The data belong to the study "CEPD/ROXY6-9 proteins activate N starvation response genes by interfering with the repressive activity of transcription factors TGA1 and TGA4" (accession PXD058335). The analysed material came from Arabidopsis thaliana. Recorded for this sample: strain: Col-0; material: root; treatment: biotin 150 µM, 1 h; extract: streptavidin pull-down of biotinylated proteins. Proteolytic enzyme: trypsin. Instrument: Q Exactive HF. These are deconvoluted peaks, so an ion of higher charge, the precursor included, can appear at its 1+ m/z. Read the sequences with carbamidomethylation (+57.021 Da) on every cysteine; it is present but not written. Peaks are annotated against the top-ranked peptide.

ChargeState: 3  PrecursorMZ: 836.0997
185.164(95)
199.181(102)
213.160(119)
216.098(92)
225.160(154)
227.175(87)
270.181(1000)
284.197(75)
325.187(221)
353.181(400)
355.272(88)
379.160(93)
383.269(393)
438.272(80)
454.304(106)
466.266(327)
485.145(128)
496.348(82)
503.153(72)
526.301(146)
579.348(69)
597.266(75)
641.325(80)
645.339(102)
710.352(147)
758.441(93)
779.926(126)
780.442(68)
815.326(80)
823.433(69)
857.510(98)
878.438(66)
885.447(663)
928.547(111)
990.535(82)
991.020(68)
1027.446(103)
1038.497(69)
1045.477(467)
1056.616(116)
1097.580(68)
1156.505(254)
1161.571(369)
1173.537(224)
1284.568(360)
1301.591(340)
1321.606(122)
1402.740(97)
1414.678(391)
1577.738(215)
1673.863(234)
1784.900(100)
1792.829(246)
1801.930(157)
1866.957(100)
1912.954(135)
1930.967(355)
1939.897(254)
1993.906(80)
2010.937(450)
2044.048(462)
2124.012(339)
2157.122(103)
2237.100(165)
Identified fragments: y4 (526.301) | y5 (641.325) | y7 (885.447) | y8 (1045.477) | y9 (1173.537) | y10 (1301.591) | y11 (1414.678) | y12 (1577.738) | y14 (1792.829) | y15 (1939.897) | y16 (2010.937) | y18 (2237.100) | b3 (270.181) | b4 (383.269) | b5 (496.348) | y9-NH3 (1156.505) | y10-NH3 (1284.568) | y16-NH3 (1993.906) | a4 (355.272) | int(LV-CO) (185.164) | int(LI-CO) (199.181) | int(LV) (213.160) | int(SQ) (216.098) | int(LI) (227.175) | int(SQY) (379.160)
Suggested sequence: GLVLIAFSQYLQQCPFDE[Methyl]HVK (fairly confident)
Error: +1.9 ppm
Explained intensity: 53%
Protein: Albumin (ALB, P02769)
Protein's organism: Bos taurus
Measured neutral mass: 2505.277 Da